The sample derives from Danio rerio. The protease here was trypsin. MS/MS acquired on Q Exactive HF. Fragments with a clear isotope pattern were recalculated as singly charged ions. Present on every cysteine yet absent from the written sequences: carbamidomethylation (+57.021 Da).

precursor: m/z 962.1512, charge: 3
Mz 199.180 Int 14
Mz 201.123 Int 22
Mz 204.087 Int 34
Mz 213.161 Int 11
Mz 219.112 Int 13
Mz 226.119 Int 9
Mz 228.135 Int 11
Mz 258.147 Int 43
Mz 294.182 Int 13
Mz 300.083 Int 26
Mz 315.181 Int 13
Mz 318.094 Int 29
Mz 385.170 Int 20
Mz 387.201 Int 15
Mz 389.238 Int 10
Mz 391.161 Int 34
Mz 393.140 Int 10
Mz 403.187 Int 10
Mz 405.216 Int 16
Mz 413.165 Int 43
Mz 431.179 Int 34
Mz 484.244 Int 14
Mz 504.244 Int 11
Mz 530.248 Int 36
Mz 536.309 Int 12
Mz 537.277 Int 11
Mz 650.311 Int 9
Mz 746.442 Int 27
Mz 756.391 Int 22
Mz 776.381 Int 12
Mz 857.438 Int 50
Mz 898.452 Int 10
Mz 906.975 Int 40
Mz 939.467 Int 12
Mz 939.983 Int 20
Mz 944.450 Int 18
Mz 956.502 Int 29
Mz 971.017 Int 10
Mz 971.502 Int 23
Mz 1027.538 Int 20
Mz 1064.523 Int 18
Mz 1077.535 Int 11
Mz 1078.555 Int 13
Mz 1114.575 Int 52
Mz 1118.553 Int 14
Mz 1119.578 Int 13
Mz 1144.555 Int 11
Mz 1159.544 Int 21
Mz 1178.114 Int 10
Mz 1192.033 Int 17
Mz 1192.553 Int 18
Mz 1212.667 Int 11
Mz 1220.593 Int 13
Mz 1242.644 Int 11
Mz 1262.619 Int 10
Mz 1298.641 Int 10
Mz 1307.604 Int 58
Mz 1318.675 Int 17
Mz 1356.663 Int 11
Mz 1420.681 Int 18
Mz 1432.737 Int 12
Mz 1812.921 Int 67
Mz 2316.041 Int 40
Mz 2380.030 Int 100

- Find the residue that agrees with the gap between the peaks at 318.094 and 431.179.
  A residue mass of 113.084, that of leucine or isoleucine (L/I), matches the observed gap of 113.085.

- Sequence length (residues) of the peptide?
  A total of 26 residues.

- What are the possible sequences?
  1. DDSLVVEWKPPVYNGASAVTGYFIEK 0.99

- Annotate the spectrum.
  1812.92 is y17+, 1114.58 is y10+, 857.44 is y7+, 413.17 is b4-H2O+, 258.15 is y2-H2O+, 906.98 is y17++, 530.25 is b5+, 431.18 is b4+, 318.09 is b3+, 956.50 is y8+, 300.08 is b3-H2O+, 201.12 is int. SL, 756.39 is y6+, 1027.54 is y9+, 944.45 is b8+, 1318.68 is y24-H2O++, 294.18 is int. PPV, 1119.58 is y20-H2O++, 315.18 is int. WK, 536.31 is y4+, 939.47 is y8-NH3+, 1356.66 is y13+, 213.16 is int. LV, 1242.64 is y12+, 1178.11 is y21++, 389.24 is y3+, 898.45 is y17-NH3++, 971.02 is y18++

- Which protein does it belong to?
  Myomesin-2 isoform X1 (myom2b, A0AC58H3X5), residues 783 to 808.

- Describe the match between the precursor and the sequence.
  That is an error of -0.5 ppm, since the calculated m/z is 962.1516.

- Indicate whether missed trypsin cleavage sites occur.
  No site was missed.

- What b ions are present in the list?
  b3, b4, b5 and b8.